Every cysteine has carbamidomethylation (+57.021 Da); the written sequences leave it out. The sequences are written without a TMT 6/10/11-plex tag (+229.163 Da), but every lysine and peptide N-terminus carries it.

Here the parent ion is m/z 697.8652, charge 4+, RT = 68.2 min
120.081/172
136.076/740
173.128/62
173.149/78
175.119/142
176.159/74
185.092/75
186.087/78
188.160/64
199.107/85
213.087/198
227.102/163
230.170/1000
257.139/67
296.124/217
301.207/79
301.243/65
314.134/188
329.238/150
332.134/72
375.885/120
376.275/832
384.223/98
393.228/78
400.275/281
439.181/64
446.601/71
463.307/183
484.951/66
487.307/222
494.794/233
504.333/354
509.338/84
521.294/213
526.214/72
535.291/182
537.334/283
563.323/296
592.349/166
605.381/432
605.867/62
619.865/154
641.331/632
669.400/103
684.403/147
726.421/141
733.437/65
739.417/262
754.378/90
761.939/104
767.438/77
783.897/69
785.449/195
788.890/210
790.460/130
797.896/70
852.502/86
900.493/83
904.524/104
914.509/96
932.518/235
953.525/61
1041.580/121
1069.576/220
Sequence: VAHFTFHPDPESLQYGQTQK
Confidence: near certain
Also possible: n/a
Modifications: only the fixed ones | Formula: C122[13C]8H192N30[15N]2O36 | Monoisotopic mass: 2787.4386 Da | Precursor mass error: -2.5 ppm | Explained intensity: 74% | Cleavages seen: 16 of 19 | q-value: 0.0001 | Taxon: Mus musculus | Observed mass: 2787.432 Da | Order not shown by the fragments: P8-D9, P10-E11, L13-Q14
What each peak is: 376.275: y1; 504.333: y2; 605.381: y3; 733.437: y4; 790.460: y5; 953.525: y6; 329.238: b1; 400.275: b2; 537.334: b3; 684.403: b4; 785.449: b5; 393.228: b5^2; 932.518: b6; 1069.576: b7; 535.291: b7^2; 641.331: b9^2; 754.378: b11^2; 797.896: b12^2; 487.307: y2-17; 767.438: b5-18; 384.223: b5-18^2; 914.509: b6-18; 788.890: b12-18^2; 301.243: a1; 509.338: a3; 904.524: a6; 1041.580: a7; 185.092: int(PD-28); 186.087: int(GQ); 199.107: int(PE-28); 213.087: int(PD); 227.102: int(PE); 296.124: int(PES-18); 314.134: int(PES); 439.181: int(PDPE); 526.214: int(PDPES); 120.081: immonium F; 136.076: immonium Y; 230.170: cleaved tag

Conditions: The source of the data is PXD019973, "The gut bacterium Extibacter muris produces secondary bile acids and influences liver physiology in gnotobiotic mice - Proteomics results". Origin (species): Mus musculus. Sample details: material: liver. The peptides result from digestion with trypsin. Acquired on Q Exactive HF.